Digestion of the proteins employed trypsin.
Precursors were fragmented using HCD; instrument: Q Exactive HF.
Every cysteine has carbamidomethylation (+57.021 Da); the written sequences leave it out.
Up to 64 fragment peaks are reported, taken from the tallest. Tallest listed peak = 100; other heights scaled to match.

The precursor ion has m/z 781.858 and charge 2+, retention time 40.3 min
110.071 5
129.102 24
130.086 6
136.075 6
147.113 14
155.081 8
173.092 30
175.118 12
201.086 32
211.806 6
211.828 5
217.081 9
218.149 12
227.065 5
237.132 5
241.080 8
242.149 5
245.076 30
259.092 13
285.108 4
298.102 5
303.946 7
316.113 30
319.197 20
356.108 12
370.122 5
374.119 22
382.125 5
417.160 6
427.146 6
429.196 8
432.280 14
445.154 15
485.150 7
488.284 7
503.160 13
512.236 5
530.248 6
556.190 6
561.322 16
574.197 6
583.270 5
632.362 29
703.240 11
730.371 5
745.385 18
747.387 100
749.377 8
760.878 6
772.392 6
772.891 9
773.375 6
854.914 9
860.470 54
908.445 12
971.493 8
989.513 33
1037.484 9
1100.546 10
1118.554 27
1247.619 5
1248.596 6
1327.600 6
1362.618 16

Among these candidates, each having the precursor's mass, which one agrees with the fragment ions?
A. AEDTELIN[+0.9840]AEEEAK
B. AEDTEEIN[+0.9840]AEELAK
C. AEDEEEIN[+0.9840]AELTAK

The answer is C, AEDEEEIN[+0.9840]AELTAK.

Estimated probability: 0.99
Annotation:
| m/z | ion |
|---|---|
| 147.11 | y1 |
| 218.15 | y2 |
| 319.20 | y3 |
| 432.28 | y4 |
| 561.32 | y5 |
| 632.36 | y6 |
| 747.39 | y7 |
| 860.47 | y8 |
| 989.51 | y9 |
| 1118.55 | y10 |
| 1362.62 | y12 |
| 201.09 | b2 |
| 316.11 | b3 |
| 445.15 | b4 |
| 574.20 | b5 |
| 703.24 | b6 |
| 129.10 | y1-H2O |
| 130.09 | y1-NH3 |
| 971.49 | y9-H2O |
| 1100.55 | y10-H2O |
| 298.10 | b3-H2O |
| 427.15 | b4-H2O |
| 556.19 | b5-H2O |
| 173.09 | a2 |
| 417.16 | a4 |
| 217.08 | internal ED-CO |
| 227.07 | internal ED-H2O |
| 241.08 | internal EE-H2O |
| 245.08 | internal ED |
| 259.09 | internal EE |
| 356.11 | internal EDE-H2O |
| 374.12 | internal EDE |
| 429.20 | internal EIN[+0.9840]A |
| 503.16 | internal EDEE |